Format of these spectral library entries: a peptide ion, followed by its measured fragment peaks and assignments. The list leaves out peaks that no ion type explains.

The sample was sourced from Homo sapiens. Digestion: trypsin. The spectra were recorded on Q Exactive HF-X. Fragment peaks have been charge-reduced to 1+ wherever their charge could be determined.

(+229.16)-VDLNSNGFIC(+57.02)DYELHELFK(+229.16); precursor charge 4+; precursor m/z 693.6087
[102.055 14] <immonium E>
[110.071 46] <immonium H>
[120.081 100] <immonium F>
[133.043 11] <immonium C(cam)>
[136.076 20] <immonium Y>
[230.170 74] <intact tag>
[329.238 9] <b1>
[376.276 64] <y1>
[380.193 11] <int. ELH>
[439.128 13] <int. C(+57.02)DY>
[444.266 57] <b2>
[523.345 41] <y2>
[557.350 33] <b3>
[568.171 14] <int. C(+57.02)DYE>
[636.429 46] <y3>
[671.392 44] <b4>
[740.413 13] <b5-H2O>
[758.424 20] <b5>
[765.472 45] <y4>
[872.466 8] <b6>
[902.531 58] <y5>
[911.473 9] <b7-H2O>
[929.489 49] <b7>
[997.614 23] <y6-H2O>
[1015.616 19] <y6>
[1307.721 10] <y8>
[1582.779 25] <y10>
[1695.864 14] <y11>
ID confidence: 0.99

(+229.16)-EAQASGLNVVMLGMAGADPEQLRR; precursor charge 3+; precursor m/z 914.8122
[104.053 1] <immonium M>
[112.087 1] <immonium R-NH3>
[175.119 8] <y1>
[199.108 1] <int. PE-CO>
[227.103 2] <int. PE>
[230.170 5] <intact tag>
[285.155 1] <int. GLN>
[313.188 1] <int. NVV>
[331.218 2] <y2>
[355.161 2] <int. PEQ>
[359.212 3] <b1>
[372.187 1] <int. SGLN>
[430.250 2] <b2>
[555.336 2] <y4-NH3>
[558.310 5] <b3>
[572.362 6] <y4>
[624.346 5] <int. PEQLR>
[629.346 5] <b4>
[684.376 1] <y5-NH3>
[698.368 1] <b5-H2O>
[716.378 4] <b5>
[755.389 5] <b6-H2O>
[773.399 11] <b6>
[781.431 13] <y6-NH3>
[798.457 100] <y6>
[886.484 10] <b7>
[982.514 1] <b8-H2O>
[1000.526 17] <b8>
[1024.517 1] <y9-NH3>
[1041.545 1] <y9>
[1095.554 1] <y10-NH3>
[1099.595 25] <b9>
[1112.579 2] <y10>
[1181.639 1] <b10-NH3>
[1198.664 8] <b10>
[1243.621 1] <y11>
[1283.616 3] <y12-NH3>
[1300.639 3] <y12>
[1329.704 3] <b11>
[1396.701 1] <y13-NH3>
[1413.726 2] <y13>
[1442.789 1] <b12>
[1527.739 1] <y14-NH3>
[1544.765 1] <y14>
[1944.971 4] <b18>
[2185.124 2] <y21>
[2384.215 2] <y23>
[2742.422 26] <p>
ID confidence: 0.99

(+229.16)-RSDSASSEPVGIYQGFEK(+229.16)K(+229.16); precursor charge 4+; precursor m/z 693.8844
[102.055 10] <immonium E>
[136.076 38] <immonium Y>
[169.134 25] <int. PV-CO>
[197.129 10] <int. PV>
[230.170 62] <intact tag>
[254.150 18] <int. PVG>
[376.276 33] <y1>
[588.331 47] <b3>
[833.433 13] <b6>
[892.471 14] <a7>
[902.455 9] <b7-H2O>
[920.464 24] <b7>
[1021.511 64] <a8>
[1031.499 15] <b8-H2O>
[1049.507 95] <b8>
[1066.667 66] <y5>
[1146.560 70] <b9>
[1177.702 10] <y6-NH3>
[1194.726 36] <y6>
[1217.634 8] <a10>
[1245.627 13] <b10>
[1302.650 47] <b11>
[1357.790 96] <y7>
[1470.876 17] <y8>
[1527.896 100] <y9>
[1626.966 27] <y10>
[1724.019 50] <y11>
ID confidence: 0.99

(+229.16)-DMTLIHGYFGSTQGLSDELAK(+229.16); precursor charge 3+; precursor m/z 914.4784
[110.071 49] <immonium H>
[120.081 5] <immonium F>
[136.076 6] <immonium Y>
[195.088 13] <int. HG>
[230.170 43] <intact tag>
[345.196 6] <b1>
[358.150 5] <int. HGY>
[376.275 46] <y1>
[447.313 30] <y2>
[476.237 5] <b2>
[549.291 3] <a3>
[560.398 19] <y3>
[577.286 20] <b3>
[662.375 8] <a4>
[672.361 5] <b4-H2O>
[689.439 20] <y4>
[690.370 64] <b4>
[775.457 10] <a5>
[803.455 91] <b5>
[891.499 37] <y6>
[912.521 4] <a6>
[940.511 55] <b6>
[997.534 100] <b7>
[1004.582 8] <y7>
[1061.605 29] <y8>
[1132.602 39] <a8>
[1160.597 37] <b8>
[1172.637 7] <y9-NH3>
[1189.658 4] <y9>
[1279.668 10] <a9>
[1290.708 5] <y10>
[1307.665 12] <b9>
[1364.687 16] <b10>
[1377.739 3] <y11>
[1423.721 3] <a11>
[1433.709 13] <b11-H2O>
[1434.765 8] <y12>
[1451.717 5] <b11>
[1534.759 8] <b12-H2O>
[1581.827 4] <y13>
[1680.824 5] <b13>
[1719.834 6] <b14-H2O>
[1737.848 7] <b14>
ID confidence: 0.99

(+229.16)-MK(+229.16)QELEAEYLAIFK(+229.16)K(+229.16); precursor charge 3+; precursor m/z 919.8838
[120.081 8] <immonium F>
[136.076 5] <immonium Y>
[230.170 37] <intact tag>
[314.171 5] <int. LEA>
[376.275 14] <y1>
[733.534 6] <y2>
[880.603 18] <y3>
[975.569 10] <b4>
[993.686 18] <y4>
[1064.724 20] <y5>
[1088.655 7] <b5>
[1177.808 9] <y6>
[1217.696 23] <b6>
[1288.734 17] <b7>
[1340.870 8] <y7>
[1389.782 7] <a8>
[1417.776 51] <b8>
[1540.950 4] <y9>
[1552.843 6] <a9>
[1580.840 33] <b9>
[1693.924 19] <b10>
[1764.961 14] <b11>
[2382.375 4] <b14>
[2757.639 100] <p>
ID confidence: 0.99